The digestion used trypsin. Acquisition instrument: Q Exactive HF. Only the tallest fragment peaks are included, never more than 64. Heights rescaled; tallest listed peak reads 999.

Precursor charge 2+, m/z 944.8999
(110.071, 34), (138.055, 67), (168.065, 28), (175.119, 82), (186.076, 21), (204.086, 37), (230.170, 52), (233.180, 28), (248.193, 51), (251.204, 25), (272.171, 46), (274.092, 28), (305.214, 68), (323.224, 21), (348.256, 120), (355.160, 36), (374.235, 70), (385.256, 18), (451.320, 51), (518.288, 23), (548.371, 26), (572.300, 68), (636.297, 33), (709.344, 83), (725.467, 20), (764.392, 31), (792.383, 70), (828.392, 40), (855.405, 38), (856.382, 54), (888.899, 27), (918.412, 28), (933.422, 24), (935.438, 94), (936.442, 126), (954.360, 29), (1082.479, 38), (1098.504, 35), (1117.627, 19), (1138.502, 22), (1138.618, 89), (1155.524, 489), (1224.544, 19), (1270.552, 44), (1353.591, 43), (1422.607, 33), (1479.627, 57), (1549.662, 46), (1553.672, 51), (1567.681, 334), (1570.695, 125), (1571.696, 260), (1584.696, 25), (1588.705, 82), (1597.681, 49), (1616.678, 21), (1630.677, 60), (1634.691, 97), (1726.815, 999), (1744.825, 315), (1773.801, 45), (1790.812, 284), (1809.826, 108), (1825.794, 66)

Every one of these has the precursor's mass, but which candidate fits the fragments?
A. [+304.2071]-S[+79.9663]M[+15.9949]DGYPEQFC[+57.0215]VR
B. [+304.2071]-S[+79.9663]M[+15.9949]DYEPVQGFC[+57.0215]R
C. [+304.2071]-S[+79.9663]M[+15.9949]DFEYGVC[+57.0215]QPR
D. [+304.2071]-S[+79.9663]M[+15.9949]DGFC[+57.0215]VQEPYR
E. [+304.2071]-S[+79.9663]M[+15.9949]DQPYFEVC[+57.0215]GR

A, sequence [+304.2071]-S[+79.9663]M[+15.9949]DGYPEQFC[+57.0215]VR. b and y ions matched: 7 for A, 3 for B, 4 for C, 4 for D and 3 for E.

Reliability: 99%
Explained peaks:
175.119 → y1
305.214 → tag ion
636.297 → b3-H3PO4
709.344 → y5
856.382 → b5-H3PO4
918.412 → y7-NH3
935.438 → y7
954.360 → b5
1082.479 → b7-H3PO4
1098.504 → y8
1138.502 → y9-NH3
1155.524 → y9
1270.552 → y10
1353.591 → y11-CH4SO